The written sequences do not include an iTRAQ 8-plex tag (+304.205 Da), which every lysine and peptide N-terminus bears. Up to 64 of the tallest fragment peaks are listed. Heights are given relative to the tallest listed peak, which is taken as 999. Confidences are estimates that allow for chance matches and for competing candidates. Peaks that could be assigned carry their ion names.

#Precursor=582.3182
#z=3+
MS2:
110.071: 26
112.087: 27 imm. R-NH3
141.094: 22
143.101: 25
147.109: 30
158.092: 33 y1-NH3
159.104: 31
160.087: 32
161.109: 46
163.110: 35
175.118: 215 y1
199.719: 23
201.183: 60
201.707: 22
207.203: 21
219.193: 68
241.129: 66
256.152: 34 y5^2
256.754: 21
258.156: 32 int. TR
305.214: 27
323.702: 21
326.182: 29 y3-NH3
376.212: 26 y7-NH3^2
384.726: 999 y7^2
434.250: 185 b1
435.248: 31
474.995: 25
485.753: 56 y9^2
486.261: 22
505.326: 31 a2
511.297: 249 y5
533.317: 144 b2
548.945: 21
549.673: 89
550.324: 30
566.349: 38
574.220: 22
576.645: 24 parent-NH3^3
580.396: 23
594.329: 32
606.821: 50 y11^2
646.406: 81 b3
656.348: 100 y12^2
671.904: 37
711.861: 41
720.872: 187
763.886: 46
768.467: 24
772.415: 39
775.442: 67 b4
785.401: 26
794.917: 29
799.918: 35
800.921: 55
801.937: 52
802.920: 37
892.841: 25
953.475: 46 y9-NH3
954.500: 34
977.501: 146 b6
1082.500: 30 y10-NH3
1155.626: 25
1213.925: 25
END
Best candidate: EVLESN[Deamidated]TRPAPAR
Certainty: 0.99
Modified residues: deamidation on N6
Chemical formula: C67[13C]7H125N22[15N]O25
Monoisotopic mass: 1743.9422 Da
Precursor error: -5.4 ppm
Share of listed intensity explained: 62%
Cleavages seen: 7 of 12
Taxon: Phaeodactylum tricornutum
Residues the ladder does not order: S5-N6, T7-R8, P9-A12

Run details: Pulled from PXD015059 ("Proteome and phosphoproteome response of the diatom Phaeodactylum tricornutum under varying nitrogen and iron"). Organism(s): Phaeodactylum tricornutum. Experimental condition: material: cells. Digestion of the proteins employed trypsin. Measurements were performed with LTQ Orbitrap Velos as the instrument.